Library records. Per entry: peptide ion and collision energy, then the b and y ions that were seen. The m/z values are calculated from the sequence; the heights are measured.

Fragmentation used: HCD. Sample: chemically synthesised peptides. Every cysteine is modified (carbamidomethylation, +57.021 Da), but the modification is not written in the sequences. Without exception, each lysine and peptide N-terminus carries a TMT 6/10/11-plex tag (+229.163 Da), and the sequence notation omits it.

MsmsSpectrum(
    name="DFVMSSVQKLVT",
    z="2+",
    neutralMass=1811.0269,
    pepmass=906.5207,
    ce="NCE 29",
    x=np.array([846.992, 797.457, 740.915, 591.334, 345.197, 492.266, 722.374, 1221.707, 1090.667, 817.534, 689.476, 809.406, 896.439, 995.507, 1003.635, 1467.844, 916.603, 1123.566, 1320.776]),
    intensity=np.array([100, 67, 37, 18, 15, 12, 10, 8, 7, 6, 5, 5, 4, 4, 4, 4, 3, 3, 3]),
    ann=["b11++", "b10++", "b9++", "b3+", "b1+", "b2+", "b4+", "y9+", "y8+", "y5+", "y4+", "b5+", "b6+", "b7+", "y7+", "y11+", "y6+", "b8+", "y10+"]
)

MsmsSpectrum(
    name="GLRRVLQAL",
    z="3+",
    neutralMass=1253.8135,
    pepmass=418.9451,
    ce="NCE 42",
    x=np.array([462.819, 132.102, 526.848, 356.743, 278.692, 287.192, 406.277, 203.139, 400.276, 556.377]),
    intensity=np.array([100, 63, 19, 18, 15, 15, 15, 14, 13, 10]),
    ann=["b6++", "y1+", "b7++", "b4++", "b3++", "b1+", "b5++", "y2+", "b2+", "b3+"]
)

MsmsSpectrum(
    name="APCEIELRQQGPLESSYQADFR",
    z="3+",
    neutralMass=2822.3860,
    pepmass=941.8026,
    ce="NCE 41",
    x=np.array([322.187, 301.207, 175.119, 687.333, 929.460, 973.437, 1369.638, 800.417, 947.974, 756.396, 886.405, 1312.617, 558.291, 861.464, 1262.100, 508.251, 727.885, 925.985, 1102.480, 599.826, 636.310, 1042.544]),
    intensity=np.array([100, 33, 29, 24, 16, 15, 11, 9, 9, 7, 7, 6, 5, 5, 5, 4, 4, 4, 4, 3, 3, 3]),
    ann=["y2+", "b1+", "y1+", "b4+", "b6+", "y8+", "y12+", "b5+", "y16++", "b11++", "y7+", "y11+", "b3+", "b13++", "y21++", "y4+", "b10++", "b14++", "y9+", "b8++", "y5+", "b7+"]
)